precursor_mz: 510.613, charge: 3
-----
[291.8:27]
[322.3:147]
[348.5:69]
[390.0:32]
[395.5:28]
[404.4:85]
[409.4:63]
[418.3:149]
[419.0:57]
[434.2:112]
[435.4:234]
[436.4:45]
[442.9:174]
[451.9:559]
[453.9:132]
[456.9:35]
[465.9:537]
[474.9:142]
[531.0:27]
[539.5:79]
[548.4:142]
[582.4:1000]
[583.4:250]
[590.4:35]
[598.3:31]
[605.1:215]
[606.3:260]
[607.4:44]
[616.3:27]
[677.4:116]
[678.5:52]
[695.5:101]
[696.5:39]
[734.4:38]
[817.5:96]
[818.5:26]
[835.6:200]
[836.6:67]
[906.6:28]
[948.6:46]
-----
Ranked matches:
1. [+304.2054]-EGDAGTIFLFR - 99%
Molecular formula: C63[13C]7H108N17[15N]O20 | Calculated mass: 1528.8192 Da | Source protein: DUF155 domain-containing protein (Rmnd1, Q1W176) | Position in protein: 221-231
Fragment ions:
291.8 y4++
322.3 y2
348.5 y5++
409.4 b6-H2O++
434.2 b1
435.4 y3
436.4 y3 isotope
453.9 y8-H2O++
465.9 b7-H2O++
474.9 b7++
539.5 b8-H2O++
548.4 b8++
582.4 y4
583.4 y4 isotope
605.1 b9++
606.3 b3
607.4 b3 isotope
677.4 b4
695.5 y5
696.5 y5 isotope
734.4 b5
817.5 b6-H2O
818.5 b6-H2O isotope
835.6 b6 or y7-H2O
948.6 b7

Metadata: Organism of origin: Rattus rattus. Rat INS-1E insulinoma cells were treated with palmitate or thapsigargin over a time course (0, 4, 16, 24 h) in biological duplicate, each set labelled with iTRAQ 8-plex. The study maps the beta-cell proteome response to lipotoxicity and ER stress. The sample: material: INS-1E insulinoma cells; strain: INS-1E. Proteolytic enzyme: trypsin. Mass spectrometer LTQ Orbitrap Velos, fragmentation CID. The fragment scans are low resolution (about ±0.5 m/z).